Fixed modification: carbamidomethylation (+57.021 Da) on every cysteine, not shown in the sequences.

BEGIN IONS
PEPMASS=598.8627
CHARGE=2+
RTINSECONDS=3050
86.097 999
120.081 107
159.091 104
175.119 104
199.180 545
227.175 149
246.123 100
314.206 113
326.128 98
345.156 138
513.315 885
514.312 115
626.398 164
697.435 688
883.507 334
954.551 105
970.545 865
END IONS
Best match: LLSWALPAAVR 0.99
PTMs: none | Chemical formula: C57H93N15O13 | Explained intensity: 91% | Protein match: hydroxyacid-oxoacid transhydrogenase (RAM_01725, A0A9R0NQL7) | Location: 250-260 | Organism: Amycolatopsis mediterranei
Peaks accounted for: imm(L/I) 86.097 | imm(W) 159.091 | y1 175.119 | a2 199.180 | b2 227.175 | b3 314.206 | internal SWA 345.156 | y5 513.315 | y6 626.398 | y7 697.435 | y8 883.507 | y9 970.545

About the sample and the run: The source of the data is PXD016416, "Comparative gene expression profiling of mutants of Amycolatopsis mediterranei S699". The sample originates from Amycolatopsis mediterranei S699. Proteins were subjected to digestion with trypsin. Acquisition was done on Q Exactive.